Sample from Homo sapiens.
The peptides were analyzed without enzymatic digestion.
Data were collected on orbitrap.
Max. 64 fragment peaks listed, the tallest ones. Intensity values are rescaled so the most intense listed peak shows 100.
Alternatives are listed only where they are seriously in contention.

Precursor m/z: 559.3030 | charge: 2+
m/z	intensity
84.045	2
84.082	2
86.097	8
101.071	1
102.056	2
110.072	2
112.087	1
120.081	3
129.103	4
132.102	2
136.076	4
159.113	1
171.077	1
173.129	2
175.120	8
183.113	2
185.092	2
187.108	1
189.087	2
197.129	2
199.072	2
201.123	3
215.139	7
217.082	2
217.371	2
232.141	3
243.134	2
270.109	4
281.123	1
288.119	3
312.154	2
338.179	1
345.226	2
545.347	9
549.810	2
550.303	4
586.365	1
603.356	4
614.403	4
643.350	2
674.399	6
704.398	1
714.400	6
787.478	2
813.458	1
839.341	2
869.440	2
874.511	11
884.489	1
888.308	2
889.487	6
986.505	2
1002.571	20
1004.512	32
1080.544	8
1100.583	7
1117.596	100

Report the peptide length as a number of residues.
The peptide is 10 residues long.

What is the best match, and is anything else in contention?
DTAVADTRRL
Confidence: near certain, 98%

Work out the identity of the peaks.
- 86.097: imm. L/I
- 112.087: imm. R-NH3
- 132.102: y1
- 189.087: a2
- 199.072: b2-H2O
- 217.082: b2
- 270.109: b3-H2O
- 288.119: b3
- 545.347: y4
- 643.350: y5-NH3
- 813.458: y7-NH3
- 884.489: y8-NH3
- 986.505: b9
- 1002.571: y9
- 1117.596: precursor

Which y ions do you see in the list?
y1, y4 and y9.

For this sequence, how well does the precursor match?
+2.4 ppm, based on a calculated m/z of 559.3016.

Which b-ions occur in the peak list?
b2, b3 and b9.